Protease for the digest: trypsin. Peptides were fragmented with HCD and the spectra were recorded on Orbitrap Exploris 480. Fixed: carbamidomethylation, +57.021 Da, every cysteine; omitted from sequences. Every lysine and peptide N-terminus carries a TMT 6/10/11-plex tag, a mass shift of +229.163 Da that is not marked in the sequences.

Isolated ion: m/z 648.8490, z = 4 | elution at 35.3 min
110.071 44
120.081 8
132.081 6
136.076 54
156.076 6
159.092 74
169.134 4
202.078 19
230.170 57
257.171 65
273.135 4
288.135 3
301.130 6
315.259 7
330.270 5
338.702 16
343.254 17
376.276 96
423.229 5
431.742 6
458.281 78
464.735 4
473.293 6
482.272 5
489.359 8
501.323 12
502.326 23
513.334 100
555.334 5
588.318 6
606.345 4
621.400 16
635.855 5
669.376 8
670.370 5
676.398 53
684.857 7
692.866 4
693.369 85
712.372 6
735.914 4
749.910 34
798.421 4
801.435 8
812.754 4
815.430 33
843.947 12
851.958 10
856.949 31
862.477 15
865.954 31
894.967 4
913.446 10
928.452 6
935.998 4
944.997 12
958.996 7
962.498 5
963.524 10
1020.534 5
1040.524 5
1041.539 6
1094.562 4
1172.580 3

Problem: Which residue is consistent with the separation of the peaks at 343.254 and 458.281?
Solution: Gap of 115.027 observed, consistent with residue mass 115.027 for aspartate (D).

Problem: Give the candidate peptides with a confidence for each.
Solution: IDPNEDKDLMTWYHK (confident)

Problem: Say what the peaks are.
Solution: 110.071 -> imm(H) | 136.076 -> imm(Y) | 159.092 -> imm(W) | 230.170 -> intact tag | 257.171 -> y(2)(2+) | 273.135 -> int. YH-CO | 288.135 -> int. TW | 301.130 -> int. YH | 315.259 -> a(1) | 338.702 -> y(3)(2+) | 343.254 -> b(1) | 376.276 -> y(1) | 423.229 -> y(4)-NH3(2+) | 431.742 -> y(4)(2+) | 458.281 -> b(2) | 473.293 -> int. DK | 513.334 -> y(2) | 555.334 -> b(3) | 588.318 -> int. DKD | 635.855 -> b(7)(2+) | 669.376 -> b(4) | 676.398 -> y(3) | 684.857 -> b(8)-NH3(2+) | 693.369 -> b(8)(2+) | 712.372 -> y(13)(3+) | 749.910 -> b(9)(2+) | 798.421 -> b(5) | 815.430 -> b(10)(2+) | 856.949 -> b(11)-H2O(2+) | 862.477 -> y(4) | 865.954 -> b(11)(2+) | 913.446 -> b(6) | 928.452 -> int. PNEDKD | 958.996 -> b(12)(2+) | 962.498 -> y(11)(2+) | 963.524 -> y(5) | 1040.524 -> b(13)(2+) | 1094.562 -> y(6)

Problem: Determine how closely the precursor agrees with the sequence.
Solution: Using the theoretical m/z of 648.8488, one obtains an error of +0.3 ppm.